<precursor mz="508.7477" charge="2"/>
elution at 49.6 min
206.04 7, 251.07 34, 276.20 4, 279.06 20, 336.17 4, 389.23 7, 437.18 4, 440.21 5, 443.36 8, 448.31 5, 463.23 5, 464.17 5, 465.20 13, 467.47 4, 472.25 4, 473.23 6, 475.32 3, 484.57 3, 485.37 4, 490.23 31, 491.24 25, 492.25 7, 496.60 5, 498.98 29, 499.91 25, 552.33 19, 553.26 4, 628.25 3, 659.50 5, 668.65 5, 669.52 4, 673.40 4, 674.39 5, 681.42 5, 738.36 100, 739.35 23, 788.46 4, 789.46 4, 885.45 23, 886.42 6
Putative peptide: MFGEYLTR
P(correct): 99%
Other contenders: nothing close
Chemical formula: C46H69N11O13S | Residues whose order the peaks leave open: T7-R8
Ion assignments: 276.20: y2, 389.23: y3, 552.33: y4, 681.42: y5, 738.36: y6, 885.45: y7, 443.36: y7++, 279.06: b2, 336.17: b3, 465.20: b4, 628.25: b5, 251.07: a2, 437.18: a4, 553.26: y4 13C, 739.35: y6 13C, 886.42: y7 13C

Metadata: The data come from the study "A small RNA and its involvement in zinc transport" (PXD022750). The analysed material came from Haloferax volcanii. The study characterises the small RNA s479 of the halophilic archaeon Haloferax volcanii by comparing a s479 deletion strain with the wild type. Triplicate cultures of each strain were split into cytosolic and membrane fractions, and each fraction was analysed by label-free GeLC-MS/MS to find proteins under s479 control. Recorded for this sample: strain: H66; genotype: wild type; material: cells; extract: cytosolic fraction; medium: Hv-Ca medium with uracil; time: exponential phase (OD650 0.6-0.74). The sample was digested using trypsin. Instrument: LTQ Orbitrap Velos, CID. MS2 resolution: low (0.5 m/z tolerance).